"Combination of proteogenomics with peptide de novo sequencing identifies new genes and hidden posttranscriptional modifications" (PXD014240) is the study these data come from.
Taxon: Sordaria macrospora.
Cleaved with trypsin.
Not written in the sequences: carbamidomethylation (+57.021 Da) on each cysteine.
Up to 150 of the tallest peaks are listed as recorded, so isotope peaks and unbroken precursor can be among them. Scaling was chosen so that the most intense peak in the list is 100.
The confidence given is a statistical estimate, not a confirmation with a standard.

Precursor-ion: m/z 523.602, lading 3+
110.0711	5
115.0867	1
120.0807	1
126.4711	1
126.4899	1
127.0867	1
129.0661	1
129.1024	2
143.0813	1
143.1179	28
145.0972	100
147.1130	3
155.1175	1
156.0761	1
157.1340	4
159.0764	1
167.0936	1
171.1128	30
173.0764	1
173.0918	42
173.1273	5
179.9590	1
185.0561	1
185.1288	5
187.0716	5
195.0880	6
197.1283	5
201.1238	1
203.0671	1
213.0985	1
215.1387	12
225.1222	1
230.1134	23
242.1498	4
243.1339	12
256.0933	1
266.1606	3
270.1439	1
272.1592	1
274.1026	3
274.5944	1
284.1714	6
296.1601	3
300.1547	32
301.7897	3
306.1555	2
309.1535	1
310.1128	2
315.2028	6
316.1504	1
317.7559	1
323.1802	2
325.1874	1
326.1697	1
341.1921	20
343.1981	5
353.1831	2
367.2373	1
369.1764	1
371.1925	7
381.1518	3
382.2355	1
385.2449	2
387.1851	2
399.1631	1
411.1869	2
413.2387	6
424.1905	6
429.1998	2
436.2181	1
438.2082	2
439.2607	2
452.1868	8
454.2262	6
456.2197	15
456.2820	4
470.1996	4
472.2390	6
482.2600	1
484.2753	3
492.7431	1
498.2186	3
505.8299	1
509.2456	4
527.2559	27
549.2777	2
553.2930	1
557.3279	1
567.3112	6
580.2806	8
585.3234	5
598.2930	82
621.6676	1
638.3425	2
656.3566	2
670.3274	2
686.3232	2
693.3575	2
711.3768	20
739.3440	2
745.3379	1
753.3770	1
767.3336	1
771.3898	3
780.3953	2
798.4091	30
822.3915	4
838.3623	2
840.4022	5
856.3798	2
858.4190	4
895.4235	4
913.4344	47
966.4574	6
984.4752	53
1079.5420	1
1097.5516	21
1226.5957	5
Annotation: y1 +K at 147.1130 | y2 +H at 284.1714 | y3 +G at 341.1921 | y4 +D at 456.2197 | y5 +A at 527.2559 | y6 +A at 598.2930 | y7 +I at 711.3768 | y8 +S at 798.4091 | y9 +D at 913.4344 | y10 +A at 984.4752 | y10++ at 492.7431 | y11 +L at 1097.5516 | y11++ at 549.2777 | y12 +E at 1226.5957 | b2 +TA at 173.0918 | b3 +G at 230.1134 | b4 +L at 343.1981 | b5 +E at 472.2390 | b6 +L at 585.3234 | b7 +A at 656.3566 | b8 +D at 771.3898 | b9 +S at 858.4190 | y1-H2O at 129.1024 | y2-H2O at 266.1606 | y3-H2O at 323.1802 | y4-H2O at 438.2082 | y5-H2O at 509.2456 | y6-H2O at 580.2806 | y8-H2O at 780.3953 | y9-H2O at 895.4235 | y10-H2O at 966.4574 | y11-H2O at 1079.5420 | b4-H2O at 325.1874 | b5-H2O at 454.2262 | b6-H2O at 567.3112 | b8-H2O at 753.3770 | b9-H2O at 840.4022 | a2 at 145.0972 | a4 at 315.2028 | a6 at 557.3279 | int(AA-CO) at 115.0867 | int(AG) at 129.0661 | int(AA) at 143.0813 | int(GL-CO) at 143.1179 | int(LA-CO) at 157.1340 | int(AD-CO) at 159.0764 | int(GH-CO) at 167.0936 | int(GL) at 171.1128 | int(SI-CO) at 173.1273 | int(DS-H2O) at 185.0561 | int(LA) at 185.1288 | int(AD) at 187.0716 | int(GH) at 195.0880 | int(SI) at 201.1238 | int(DS) at 203.0671 | int(LE-CO) at 215.1387 | int(LE-H2O) at 225.1222 | int(AGL) at 242.1498 | int(LE) at 243.1339 | int(ADS-H2O) at 256.0933 | int(SIA) at 272.1592 | int(ADS) at 274.1026 | int(GLE) at 300.1547 | int(DGH) at 310.1128 | int(DSI) at 316.1504 | int(AGLE) at 371.1925 | int(ADGH) at 381.1518 | int(LADS) at 387.1851 | int(GLEL) at 413.2387 | int(ELAD) at 429.1998 | imm H at 110.0711
Best match: TAGLELADSIAADGHK
Estimated confidence: 99%
Chemical formula: C66H109N19O25 | Theoretical neutral mass: 1567.7842 Da | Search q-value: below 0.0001 | Stretches of unproven order: T1-A2